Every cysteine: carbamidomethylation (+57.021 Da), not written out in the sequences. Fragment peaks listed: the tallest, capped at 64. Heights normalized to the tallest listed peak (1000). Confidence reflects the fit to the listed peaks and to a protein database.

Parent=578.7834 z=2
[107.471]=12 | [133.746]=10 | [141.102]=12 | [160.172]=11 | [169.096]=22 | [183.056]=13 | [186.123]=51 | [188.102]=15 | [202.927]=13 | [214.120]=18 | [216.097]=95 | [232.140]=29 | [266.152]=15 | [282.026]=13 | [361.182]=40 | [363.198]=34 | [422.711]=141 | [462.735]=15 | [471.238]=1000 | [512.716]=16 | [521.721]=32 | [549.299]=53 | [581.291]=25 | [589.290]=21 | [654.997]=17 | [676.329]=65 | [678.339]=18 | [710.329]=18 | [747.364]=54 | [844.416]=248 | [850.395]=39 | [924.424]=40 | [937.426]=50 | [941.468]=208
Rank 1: TNPPASIDEGR
Confidence: 99%
Calculated mass: 1155.5520 Da
Error: +0.2 ppm
Intensity explained: 81%
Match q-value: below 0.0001
Protein match: Phage tail sheath protein (FEAC_28460, A0A0D8FR14)
Position in protein: 483-493
Cleavage: one end was not made by the enzyme
Fragment matches:
| m/z | ion |
|---|---|
| 232.14 | y2 |
| 361.18 | y3 |
| 589.29 | y5 |
| 676.33 | y6 |
| 747.36 | y7 |
| 844.42 | y8 |
| 422.71 | y8^2+ |
| 941.47 | y9 |
| 471.24 | y9^2+ |
| 216.10 | b2 |
| 188.10 | a2 |
| 141.10 | internal-PA-CO |
| 169.10 | internal-PA |
| 266.15 | internal-PPA |
| 581.29 | internal-PPASID |

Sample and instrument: Material from Ferrimicrobium acidiphilum DSM 19497 was analysed. Conditions of this sample: strain: DSM 19497; material: cells. Protease used: trypsin. Acquired on Orbitrap Fusion with HCD.